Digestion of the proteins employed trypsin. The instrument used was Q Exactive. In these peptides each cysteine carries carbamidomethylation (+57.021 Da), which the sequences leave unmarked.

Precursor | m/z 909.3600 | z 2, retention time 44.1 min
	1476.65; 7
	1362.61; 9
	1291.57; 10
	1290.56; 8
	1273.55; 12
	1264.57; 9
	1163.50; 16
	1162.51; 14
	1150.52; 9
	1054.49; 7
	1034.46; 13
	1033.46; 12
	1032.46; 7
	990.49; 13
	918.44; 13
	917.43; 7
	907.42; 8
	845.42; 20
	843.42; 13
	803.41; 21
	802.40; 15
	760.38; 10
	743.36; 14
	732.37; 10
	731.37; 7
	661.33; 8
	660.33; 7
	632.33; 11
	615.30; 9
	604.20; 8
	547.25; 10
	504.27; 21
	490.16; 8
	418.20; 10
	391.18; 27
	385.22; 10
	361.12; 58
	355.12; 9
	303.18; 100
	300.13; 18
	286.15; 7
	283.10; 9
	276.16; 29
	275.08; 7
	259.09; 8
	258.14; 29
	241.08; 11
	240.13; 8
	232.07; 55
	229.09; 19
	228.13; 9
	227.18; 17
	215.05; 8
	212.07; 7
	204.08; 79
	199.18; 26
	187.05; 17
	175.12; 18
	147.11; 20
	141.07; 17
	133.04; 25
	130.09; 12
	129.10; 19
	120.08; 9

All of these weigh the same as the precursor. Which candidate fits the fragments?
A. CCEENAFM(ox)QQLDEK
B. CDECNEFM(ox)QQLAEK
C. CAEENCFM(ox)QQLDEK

C (CAEENCFM(ox)QQLDEK).

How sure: 0.99
Fragment ions:
120.08,imm F
129.10,y1-18
130.09,y1-17
133.04,a1
147.11,y1
204.08,a2
232.07,b2
241.08,internal EE-18
258.14,y2-18
259.09,internal EE
275.08,internal NC
276.16,y2
361.12,b3
391.18,y3
490.16,b4
504.27,y4
604.20,b5
615.30,y5-17
632.33,y5
743.36,y6-17
760.38,y6
843.42,y7-64
907.42,y7
990.49,y8-64
1054.49,y8
1150.52,y9-64
1264.57,y10-64
Another precursor seems to contribute: ILNNAQEDDAAIEDQR (2+), giving y1 175.12, b2 227.18, y2 303.18, y3 418.20, y4 547.25, y5 660.33, y6 731.37, y7 802.40, y8 917.43, y9 1032.46